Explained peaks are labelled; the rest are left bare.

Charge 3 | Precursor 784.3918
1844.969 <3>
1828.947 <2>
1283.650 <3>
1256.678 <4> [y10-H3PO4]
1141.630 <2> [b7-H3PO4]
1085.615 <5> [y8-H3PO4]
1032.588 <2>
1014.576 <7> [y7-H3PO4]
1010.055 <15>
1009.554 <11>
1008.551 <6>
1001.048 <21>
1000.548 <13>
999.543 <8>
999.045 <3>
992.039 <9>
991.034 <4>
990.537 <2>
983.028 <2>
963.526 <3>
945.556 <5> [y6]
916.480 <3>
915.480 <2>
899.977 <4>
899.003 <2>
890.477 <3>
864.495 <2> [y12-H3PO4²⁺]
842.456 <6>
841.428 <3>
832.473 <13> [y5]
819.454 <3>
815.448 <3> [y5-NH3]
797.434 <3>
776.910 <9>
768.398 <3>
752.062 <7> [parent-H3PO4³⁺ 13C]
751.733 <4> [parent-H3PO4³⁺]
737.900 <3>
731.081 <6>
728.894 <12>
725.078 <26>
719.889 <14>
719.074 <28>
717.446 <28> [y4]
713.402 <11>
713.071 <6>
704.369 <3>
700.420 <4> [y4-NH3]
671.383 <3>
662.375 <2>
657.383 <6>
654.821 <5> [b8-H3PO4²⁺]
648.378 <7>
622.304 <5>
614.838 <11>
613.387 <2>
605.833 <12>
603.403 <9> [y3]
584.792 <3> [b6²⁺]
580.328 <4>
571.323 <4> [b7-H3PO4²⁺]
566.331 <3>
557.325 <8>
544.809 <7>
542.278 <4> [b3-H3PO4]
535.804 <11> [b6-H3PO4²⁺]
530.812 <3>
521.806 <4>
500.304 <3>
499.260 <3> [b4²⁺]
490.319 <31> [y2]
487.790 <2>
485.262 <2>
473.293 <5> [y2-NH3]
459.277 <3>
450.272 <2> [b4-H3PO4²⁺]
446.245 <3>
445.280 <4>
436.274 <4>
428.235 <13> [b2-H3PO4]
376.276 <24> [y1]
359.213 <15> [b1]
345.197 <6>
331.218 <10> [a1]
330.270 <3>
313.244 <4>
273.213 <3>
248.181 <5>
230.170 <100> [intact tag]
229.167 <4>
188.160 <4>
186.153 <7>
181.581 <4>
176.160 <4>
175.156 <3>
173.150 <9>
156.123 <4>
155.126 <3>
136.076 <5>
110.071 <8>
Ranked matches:
* [TMT6plex]-ES[Phospho]NK[TMT6plex]GNAS[Phospho]IDNINK[TMT6plex] - very strong
PTMs: a TMT 6/10/11-plex tag on the N-terminus, phosphorylation on S2, a TMT 6/10/11-plex tag on K4, phosphorylation on S8 and a TMT 6/10/11-plex tag on K14
Bond coverage: 9 of 13
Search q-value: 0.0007
Source protein: Uncharacterized protein (PF3D7_1207000, Q8I5X5)
Location: 2022-2035
Taxon: Plasmodium falciparum
Neutral mass: 2350.154 Da
Stretches of unproven order: S2-K4, G5-N6, A7-S8

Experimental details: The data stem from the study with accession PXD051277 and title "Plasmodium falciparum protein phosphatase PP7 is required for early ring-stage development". The sample material stems from Plasmodium falciparum 3D7. Experimental condition: strain: 3D7 DiCre PP7-HA:loxP; material: schizonts (saponin-lysed parasite pellet); medium: RPMI 1640 with Albumax II in human erythrocytes; extract: SMOAC phosphopeptide enrichment, basic reversed-phase fractionation; tmt channels: vehicle (DMSO) vs rapamycin-induced PP7 disruption, 5 each; fraction: fraction 4. The protein sample was treated with trypsin for digestion. Run on Orbitrap Eclipse, fragmented with HCD.